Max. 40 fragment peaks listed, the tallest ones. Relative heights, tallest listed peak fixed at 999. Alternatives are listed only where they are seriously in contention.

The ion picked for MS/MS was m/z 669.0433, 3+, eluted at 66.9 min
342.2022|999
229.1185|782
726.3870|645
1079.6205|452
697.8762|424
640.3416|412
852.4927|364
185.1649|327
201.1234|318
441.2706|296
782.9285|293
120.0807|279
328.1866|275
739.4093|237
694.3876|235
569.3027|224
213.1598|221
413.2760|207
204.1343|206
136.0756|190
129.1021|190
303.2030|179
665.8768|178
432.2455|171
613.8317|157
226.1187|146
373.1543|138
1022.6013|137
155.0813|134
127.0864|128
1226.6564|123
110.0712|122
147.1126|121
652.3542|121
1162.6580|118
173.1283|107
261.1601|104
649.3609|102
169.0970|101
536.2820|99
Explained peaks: 110.07 -> imm(H); 127.09 -> int GP-CO; 129.10 -> y1-H2O; 147.11 -> y1; 155.08 -> int GP; 169.10 -> int PA; 185.16 -> int LV-CO; 201.12 -> a2; 204.13 -> y2; 213.16 -> int LV; 226.12 -> int GPA; 229.12 -> b2; 303.20 -> y3; 328.19 -> int DLV; 342.20 -> b3; 373.15 -> int GPAM(ox); 413.28 -> a4; 432.25 -> y4; 441.27 -> b4; 569.30 -> y5; 613.83 -> y12++; 640.34 -> y6; 665.88 -> y14-CH4SO++; 694.39 -> y15-CH4SO++; 697.88 -> y14++; 726.39 -> y15++; 739.41 -> y7; 782.93 -> y16++; 852.49 -> y8; 1022.60 -> y10; 1079.62 -> y11; 1162.66 -> y12-CH4SO; 1226.66 -> y12
Candidates:
  IDLVIGPAM(ox)GGILVAHEVGK (prob. 99%)
Mods: oxidation on M9
Theoretical neutral mass: 2004.1078 Da
Mass error: +0.1 ppm
Order not fixed by the main ion series: I1-D2, P7-A8, G11-I12

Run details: Digested with trypsin. Instrument: Orbitrap Exploris 480; fragmentation: HCD.